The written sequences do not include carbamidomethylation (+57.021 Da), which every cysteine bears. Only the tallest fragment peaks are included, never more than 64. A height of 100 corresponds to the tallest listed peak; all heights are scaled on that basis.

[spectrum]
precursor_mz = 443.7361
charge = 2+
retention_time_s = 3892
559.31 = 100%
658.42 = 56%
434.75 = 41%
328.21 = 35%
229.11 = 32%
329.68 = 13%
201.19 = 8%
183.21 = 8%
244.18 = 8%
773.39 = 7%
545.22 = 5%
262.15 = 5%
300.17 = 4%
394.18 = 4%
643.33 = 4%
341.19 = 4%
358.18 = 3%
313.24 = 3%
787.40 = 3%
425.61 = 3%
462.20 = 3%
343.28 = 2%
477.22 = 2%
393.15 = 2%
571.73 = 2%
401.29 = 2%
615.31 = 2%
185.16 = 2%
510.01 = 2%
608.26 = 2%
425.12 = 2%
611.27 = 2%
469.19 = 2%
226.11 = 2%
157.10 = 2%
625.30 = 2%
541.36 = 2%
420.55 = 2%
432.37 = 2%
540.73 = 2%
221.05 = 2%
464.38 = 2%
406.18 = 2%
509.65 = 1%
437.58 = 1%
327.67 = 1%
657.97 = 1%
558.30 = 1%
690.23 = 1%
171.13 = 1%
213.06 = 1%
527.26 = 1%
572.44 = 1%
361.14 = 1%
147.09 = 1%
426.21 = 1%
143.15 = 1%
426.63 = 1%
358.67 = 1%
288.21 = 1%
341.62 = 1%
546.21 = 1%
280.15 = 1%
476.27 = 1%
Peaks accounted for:
y2: 244.18
y4: 462.20
y5: 559.31
y6: 658.42
y6^2: 329.68
y7: 773.39
b2: 229.11
b3: 328.21
b6: 643.33
y3-17: 358.18
a2: 201.19
a3: 300.17
a6: 615.31
prec-18^2: 434.75
Peptide candidates:
1. LDVPSMPK, 0.99
Modified residues: none
Formula: C39H67N9O12S
Calculated mass: 885.4630 Da
Error: -6.0 ppm
Matched intensity: 76%
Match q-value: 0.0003
Source protein: TolA protein (AB1Y20_022937, A0AB34JES2)
Residues: 293-300
Observed mass: 885.458 Da
Order taken from the database: S5-M6, P7-K8

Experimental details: Sample species: Prymnesium parvum. Recorded for this sample: strain: 12B1; material: lyophilized cell pellet; extract: tryptic peptides (urea/SDS lysate). Digested with trypsin. For these measurements the instrument was Orbitrap Fusion and fragmentation was done by CID. Low-resolution MS/MS; allow 0.5 m/z on fragment masses.